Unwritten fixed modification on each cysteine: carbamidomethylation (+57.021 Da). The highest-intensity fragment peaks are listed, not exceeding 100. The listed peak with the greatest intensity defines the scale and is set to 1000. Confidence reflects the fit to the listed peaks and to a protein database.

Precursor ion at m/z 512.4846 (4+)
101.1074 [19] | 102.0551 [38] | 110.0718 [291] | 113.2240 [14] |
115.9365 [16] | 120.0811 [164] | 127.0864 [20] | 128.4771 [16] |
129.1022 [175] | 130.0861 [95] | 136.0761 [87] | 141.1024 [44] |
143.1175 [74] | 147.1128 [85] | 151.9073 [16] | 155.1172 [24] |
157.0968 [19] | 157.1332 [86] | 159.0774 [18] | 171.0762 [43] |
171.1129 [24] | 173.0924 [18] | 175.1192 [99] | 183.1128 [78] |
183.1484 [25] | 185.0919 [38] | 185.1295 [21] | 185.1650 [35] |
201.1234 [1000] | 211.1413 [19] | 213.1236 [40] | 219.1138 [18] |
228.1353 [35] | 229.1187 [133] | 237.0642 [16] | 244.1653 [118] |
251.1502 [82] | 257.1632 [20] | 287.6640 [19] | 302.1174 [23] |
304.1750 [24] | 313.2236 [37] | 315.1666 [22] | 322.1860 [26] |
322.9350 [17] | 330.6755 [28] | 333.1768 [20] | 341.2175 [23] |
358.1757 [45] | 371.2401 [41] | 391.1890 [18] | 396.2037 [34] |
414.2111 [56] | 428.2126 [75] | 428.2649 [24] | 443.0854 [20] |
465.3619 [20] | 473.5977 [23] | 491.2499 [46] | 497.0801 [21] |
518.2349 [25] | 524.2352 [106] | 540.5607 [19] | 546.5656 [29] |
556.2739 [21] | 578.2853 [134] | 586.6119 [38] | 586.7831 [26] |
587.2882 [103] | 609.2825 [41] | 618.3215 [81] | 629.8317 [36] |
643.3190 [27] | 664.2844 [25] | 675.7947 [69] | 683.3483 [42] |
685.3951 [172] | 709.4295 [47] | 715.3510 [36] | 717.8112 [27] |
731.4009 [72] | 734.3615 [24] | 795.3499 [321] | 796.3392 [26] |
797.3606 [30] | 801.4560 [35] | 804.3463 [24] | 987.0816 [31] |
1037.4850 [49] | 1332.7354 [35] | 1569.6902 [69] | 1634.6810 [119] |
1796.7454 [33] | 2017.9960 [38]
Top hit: DLAIHM(+15.99)YDEIDHSTTNR (confidence 0.99)
Modifications: oxidation on M6 | Molecular formula: C85H131N25O32S | Calculated monoisotopic mass: 2045.9113 Da | From protein: GH18077p (Dmel\CG6614, Q9VKG0) | Residues: 648-664 | Taxon: Drosophila melanogaster | Measured neutral mass: 2045.909 Da | Stretches of unproven order: D1-L2, A3-I4, H5-M6, Y7-I10, T14-N16
Peak identities: 201.1234 a2; 110.0718 immonium H; 578.2853 y5; 229.1187 b2; 1634.6810 y13; 175.1192 y1; 136.0761 immonium Y; 675.7947 y11^2+; 491.2499 y4; 358.1757 y6^2+; 609.2825 b10^2+; 102.0551 immonium E; 715.3510 y6; 322.1860 internal-AIH

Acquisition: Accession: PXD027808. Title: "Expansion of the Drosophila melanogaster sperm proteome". The sample analysed here came from Drosophila melanogaster. Sample details: strain: w1118; material: sperm from seminal vesicles; time: 7 days old; medium: cornmeal medium. enzyme=trypsin. Instrument for these spectra: Q Exactive.